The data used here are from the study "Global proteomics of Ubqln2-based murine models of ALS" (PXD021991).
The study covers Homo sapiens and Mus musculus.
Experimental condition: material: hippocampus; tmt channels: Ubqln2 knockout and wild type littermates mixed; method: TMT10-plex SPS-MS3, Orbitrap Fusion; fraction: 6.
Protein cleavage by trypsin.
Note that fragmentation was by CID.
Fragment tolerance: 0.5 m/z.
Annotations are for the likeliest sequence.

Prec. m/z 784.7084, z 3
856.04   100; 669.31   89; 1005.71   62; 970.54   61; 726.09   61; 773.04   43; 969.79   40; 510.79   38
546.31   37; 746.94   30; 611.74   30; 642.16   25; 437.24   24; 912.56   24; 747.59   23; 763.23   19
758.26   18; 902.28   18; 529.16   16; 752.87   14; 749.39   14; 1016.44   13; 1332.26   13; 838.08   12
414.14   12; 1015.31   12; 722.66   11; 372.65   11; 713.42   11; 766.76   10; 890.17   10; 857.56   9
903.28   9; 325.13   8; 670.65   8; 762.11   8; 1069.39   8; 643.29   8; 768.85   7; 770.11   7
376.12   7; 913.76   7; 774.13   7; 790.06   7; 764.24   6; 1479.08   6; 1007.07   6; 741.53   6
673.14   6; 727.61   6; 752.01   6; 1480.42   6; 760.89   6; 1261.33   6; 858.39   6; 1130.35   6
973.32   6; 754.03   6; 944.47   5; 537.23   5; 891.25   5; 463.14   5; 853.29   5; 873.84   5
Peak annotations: y1 +K[TMT6plex] at 376.12, y4^2 +PDR at 372.65, y5^2 +E at 437.24, y6^2 +M[Oxidation] at 510.79, y7^2 +A at 546.31, y8^2 +M at 611.74, y9^2 +D at 669.31, y10^2 +L at 726.09, y12^2 +ME at 856.04, y13^2 +L at 912.56, y14^2 +D at 969.79, y15^2 +A at 1005.71, y16^2 +Q at 1069.39, y16^3 at 713.42, y17^3 +T at 746.94, b4 at 414.14, b5 +D at 529.16, b6 +L at 642.16, b7 +M at 773.04, b8 +E at 902.28, b9 +L at 1015.31, b10 +D at 1130.35, b11 +M at 1261.33, b15^2 at 853.29, b3-H2O at 325.13, b6 iso1 at 643.29, b7 iso1 at 774.13, b8 iso1 at 903.28
Putative peptide: [Acetyl]-ATQADLMELDMAM[Oxidation]EPDRK[TMT6plex], 0.99
Modifications: acetylation on the N-terminus, oxidation on M13 and a TMT 6/10/11-plex tag on K18
Formula: C94[13C]4H163N24[15N]O35S3
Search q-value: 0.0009
Order not shown by the fragments: D16-R17